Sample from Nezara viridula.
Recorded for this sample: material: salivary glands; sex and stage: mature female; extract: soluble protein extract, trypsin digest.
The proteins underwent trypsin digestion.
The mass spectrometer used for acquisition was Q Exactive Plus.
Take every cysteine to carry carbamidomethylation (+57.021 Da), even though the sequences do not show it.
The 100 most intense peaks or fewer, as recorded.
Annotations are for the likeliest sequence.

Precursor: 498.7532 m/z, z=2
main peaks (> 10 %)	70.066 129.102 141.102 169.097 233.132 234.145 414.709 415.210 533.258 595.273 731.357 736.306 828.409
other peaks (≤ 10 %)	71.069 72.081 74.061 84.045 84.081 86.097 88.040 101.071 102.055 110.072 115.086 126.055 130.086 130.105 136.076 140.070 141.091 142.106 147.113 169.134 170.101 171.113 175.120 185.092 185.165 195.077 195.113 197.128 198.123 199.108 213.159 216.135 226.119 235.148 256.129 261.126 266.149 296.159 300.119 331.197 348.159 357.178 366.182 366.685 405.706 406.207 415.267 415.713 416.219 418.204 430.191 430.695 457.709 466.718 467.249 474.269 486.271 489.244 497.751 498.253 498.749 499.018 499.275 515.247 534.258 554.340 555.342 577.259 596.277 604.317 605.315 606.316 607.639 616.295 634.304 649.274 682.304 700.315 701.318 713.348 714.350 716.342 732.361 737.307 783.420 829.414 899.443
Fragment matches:
147.113 y1 +K
234.145 y2 +S
533.258 y5 +PSD
634.304 y6 +T
731.357 y7 +P
366.182 y7^2
828.409 y8 +P
414.709 y8^2
899.443 y9 +A
169.097 b2 +PA
266.149 b3 +P
129.102 y1-H2O
130.086 y1-NH3
216.135 y2-H2O
515.247 y5-H2O
616.295 y6-H2O
713.348 y7-H2O
357.178 y7-H2O^2
405.706 y8-H2O^2
141.102 a2
171.113 int(PT-CO)
185.092 int(PS)
195.113 int(PP)
199.108 int(PT)
296.159 int(PPT)
300.119 int(PSD)
595.273 int(PPTPSD)
70.066 imm. P
74.061 imm. T
84.081 imm. K-NH3
88.040 imm. D
71.069 imm. P iso1
130.105 y1-H2O iso1
142.106 a2 iso1
170.101 b2 iso1
235.148 y2 iso1
366.685 y7^2 iso1
406.207 y8-H2O^2 iso1
415.210 y8^2 iso1
415.713 y8^2 iso2
534.258 y5 iso1
596.277 int(PPTPSD) iso1
714.350 y7-H2O iso1
732.361 y7 iso1
829.414 y8 iso1
Candidates, best first:
* PAPPTPSDSK (secure)
PTMs: none; Mass error: -0.5 ppm; Matched intensity: 75%; From protein: Uncharacterized protein (NEZAVI_LOCUS7924, A0A9P0MPK7); Position in protein: 116-125; Organism: Nezara viridula; Observed mass: 995.492 Da